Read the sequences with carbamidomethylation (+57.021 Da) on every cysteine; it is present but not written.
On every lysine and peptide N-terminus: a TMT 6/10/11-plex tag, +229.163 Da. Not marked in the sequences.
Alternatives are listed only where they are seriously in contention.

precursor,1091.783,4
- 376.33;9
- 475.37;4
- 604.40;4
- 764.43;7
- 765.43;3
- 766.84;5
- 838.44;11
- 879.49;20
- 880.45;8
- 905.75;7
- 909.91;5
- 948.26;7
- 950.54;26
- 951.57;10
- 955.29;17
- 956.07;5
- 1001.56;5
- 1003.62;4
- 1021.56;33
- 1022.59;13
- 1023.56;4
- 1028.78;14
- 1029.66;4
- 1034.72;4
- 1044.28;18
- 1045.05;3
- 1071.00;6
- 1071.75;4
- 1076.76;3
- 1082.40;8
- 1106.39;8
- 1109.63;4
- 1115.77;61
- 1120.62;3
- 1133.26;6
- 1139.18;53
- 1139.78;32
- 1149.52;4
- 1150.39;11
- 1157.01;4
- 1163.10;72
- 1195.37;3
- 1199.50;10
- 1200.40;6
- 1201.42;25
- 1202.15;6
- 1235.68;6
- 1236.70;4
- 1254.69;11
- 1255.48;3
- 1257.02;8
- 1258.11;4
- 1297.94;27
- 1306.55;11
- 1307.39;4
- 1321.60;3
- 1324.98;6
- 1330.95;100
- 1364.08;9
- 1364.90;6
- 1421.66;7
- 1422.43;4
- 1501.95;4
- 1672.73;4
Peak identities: 1139.18 (b25(3+)); 1021.56 (y7); 950.54 (y6); 879.49 (y5); 1044.28 (b22(3+)); 955.29 (b12(2+)); 1028.78 (b13(2+)); 1022.59 (y7 13C); 838.44 (b17(3+)); 1306.55 (b18(2+)); 951.57 (y6 13C); 1199.50 (b16(2+)); 1364.08 (b19(2+)); 376.33 (y1); 880.45 (y5 13C); 1257.02 (b17(2+)); 764.43 (y4); 905.75 (b11(2+)); 1235.68 (y9); 1236.70 (y9 13C); 604.40 (y3); 1003.62 (y7-H2O); 475.37 (y2); 1120.62 (y8); 765.43 (y4 13C)
Proposed peptide: FHSLCDKYSNVVFLEVDVDDCQDVAADCEVK - almost certain
Modifications: only the fixed ones | Monoisotopic mass: 4363.1055 Da | Bond coverage: 16 of 30 | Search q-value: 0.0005 | Termini: one end was not made by the enzyme

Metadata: Sample origin: Rattus norvegicus. Conditions of this sample: strain: Han Wistar (RjHan:WI); time: 12 weeks on diet; diet: CDAA and CSAA animals mixed in one TMT plex. The peptides result from digestion with trypsin. The fragmentation method was CID, and the measurements were made on Orbitrap Fusion Lumos. Low-resolution MS/MS; allow 0.5 m/z on fragment masses.